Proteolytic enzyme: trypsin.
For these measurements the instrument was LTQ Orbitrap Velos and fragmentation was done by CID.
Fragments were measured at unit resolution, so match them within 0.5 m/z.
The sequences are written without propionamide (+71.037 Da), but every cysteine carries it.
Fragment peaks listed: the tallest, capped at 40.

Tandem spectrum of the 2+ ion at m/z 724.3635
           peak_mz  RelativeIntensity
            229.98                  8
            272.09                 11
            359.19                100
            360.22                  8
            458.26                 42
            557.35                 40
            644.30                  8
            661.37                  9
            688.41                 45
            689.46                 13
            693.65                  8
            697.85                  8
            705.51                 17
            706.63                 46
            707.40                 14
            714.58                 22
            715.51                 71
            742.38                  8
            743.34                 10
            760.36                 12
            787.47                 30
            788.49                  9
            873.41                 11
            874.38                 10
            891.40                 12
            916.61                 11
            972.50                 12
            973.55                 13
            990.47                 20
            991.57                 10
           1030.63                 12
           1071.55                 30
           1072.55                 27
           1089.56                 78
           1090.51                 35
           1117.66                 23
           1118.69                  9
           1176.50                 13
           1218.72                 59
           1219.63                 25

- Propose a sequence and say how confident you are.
  1. TQTSNEVMVVSPR (confidence 0.99)

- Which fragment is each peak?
  272.09	y2
359.19	y3
360.22	y3 isotope
458.26	y4
557.35	y5
644.30	b6-NH3
661.37	b6
688.41	y6
689.46	y6 isotope
715.51	parent-H2O++
742.38	b7-H2O
743.34	b7-NH3
760.36	b7
787.47	y7
788.49	y7 isotope
873.41	b8-H2O
891.40	b8
916.61	y8
972.50	b9-H2O
990.47	b9
991.57	b9 isotope
1030.63	y9
1071.55	b10-H2O
1089.56	b10
1090.51	b10 isotope
1117.66	y10
1118.69	y10 isotope
1176.50	b11
1218.72	y11
1219.63	y11 isotope

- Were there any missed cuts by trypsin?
  None were missed.

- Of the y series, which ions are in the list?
  y2, y3, y4, y5, y6, y7, y8, y9, y10 and y11.

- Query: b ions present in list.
  b6, b7, b8, b9, b10 and b11.